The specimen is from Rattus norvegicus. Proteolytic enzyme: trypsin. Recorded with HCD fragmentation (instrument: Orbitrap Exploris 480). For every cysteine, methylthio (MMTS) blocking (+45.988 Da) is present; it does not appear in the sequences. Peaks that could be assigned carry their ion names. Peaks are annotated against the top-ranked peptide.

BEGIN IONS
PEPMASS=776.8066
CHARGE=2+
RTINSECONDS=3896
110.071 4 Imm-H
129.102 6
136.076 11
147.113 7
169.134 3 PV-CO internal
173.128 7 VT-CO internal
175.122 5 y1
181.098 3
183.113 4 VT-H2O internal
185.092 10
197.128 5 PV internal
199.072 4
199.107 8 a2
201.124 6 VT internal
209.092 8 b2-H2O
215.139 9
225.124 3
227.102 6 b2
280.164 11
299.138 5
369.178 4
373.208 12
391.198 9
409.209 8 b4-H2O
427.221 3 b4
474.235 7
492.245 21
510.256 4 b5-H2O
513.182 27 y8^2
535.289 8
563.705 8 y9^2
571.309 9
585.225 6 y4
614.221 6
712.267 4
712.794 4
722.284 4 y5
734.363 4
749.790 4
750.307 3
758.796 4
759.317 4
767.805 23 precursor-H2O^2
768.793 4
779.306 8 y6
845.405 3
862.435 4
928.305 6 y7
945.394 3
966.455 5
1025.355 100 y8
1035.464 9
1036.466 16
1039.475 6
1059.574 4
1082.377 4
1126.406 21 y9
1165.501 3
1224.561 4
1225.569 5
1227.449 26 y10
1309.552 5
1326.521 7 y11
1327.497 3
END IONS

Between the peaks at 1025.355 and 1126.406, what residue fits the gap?
Observed 101.051, residue mass 101.048, matched to threonine (T).

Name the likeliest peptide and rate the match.
EPVTTPCGHNFCR 0.90

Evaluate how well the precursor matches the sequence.
With a calculated m/z of 776.8118, the error comes to -6.7 ppm.